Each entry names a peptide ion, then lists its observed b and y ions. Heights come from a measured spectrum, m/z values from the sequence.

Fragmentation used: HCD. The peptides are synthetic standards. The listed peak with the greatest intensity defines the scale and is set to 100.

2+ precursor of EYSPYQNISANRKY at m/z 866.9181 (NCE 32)
182.081 2 y1
293.113 1 b2
310.176 8 y2
380.145 17 b3
466.277 7 y3
477.198 8 b4
547.291 8 y9^2+
580.320 12 y4
628.823 13 y10^2+
640.261 1 b5
651.357 18 y5
677.349 100 y11^2+
738.389 81 y6
768.320 2 b6
851.473 27 y7
965.516 55 y8
995.447 1 b8
1093.575 40 y9
1256.638 24 y10
1353.691 59 y11

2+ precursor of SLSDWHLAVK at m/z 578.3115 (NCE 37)
147.113 72 y1
201.123 100 b2
246.181 34 y2
284.184 3 y5^2+
288.155 9 b3
317.218 41 y3
377.224 15 y6^2+
403.182 8 b4
430.302 61 y4
434.737 10 y7^2+
478.253 23 y8^2+
534.795 4 y9^2+
567.361 53 y5
589.262 4 b5
726.321 16 b6
753.441 47 y6
839.405 11 b7
868.468 23 y7
910.442 12 b8
955.500 80 y8
1009.510 2 b9
1068.584 1 y9

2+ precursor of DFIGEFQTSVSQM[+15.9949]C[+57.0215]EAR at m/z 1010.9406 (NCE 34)
175.119 21 y1
246.156 26 y2
263.103 100 b2
375.199 9 y3
376.187 28 b3
433.208 23 b4
535.229 22 y4
562.251 24 b5
682.265 14 y5
709.319 9 b6
730.319 2 y12^2+
810.323 15 y6
837.378 4 b7
897.355 59 y7
938.425 2 b8
996.424 17 y8
1083.456 30 y9
1184.503 30 y10
1312.562 13 y11
1459.630 5 y12

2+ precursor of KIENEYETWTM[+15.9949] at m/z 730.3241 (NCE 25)
166.053 57 y1
267.101 100 y2
371.229 4 b3
453.180 18 y3
485.272 3 b4
504.238 2 b8^2+
554.228 10 y4
597.277 4 b9^2+
614.314 8 b5
647.801 6 b10^2+
683.271 4 y5
777.378 9 b6
846.334 3 y6
906.420 22 b7
1007.468 29 b8
1089.419 2 y8
1193.547 40 b9
1294.595 18 b10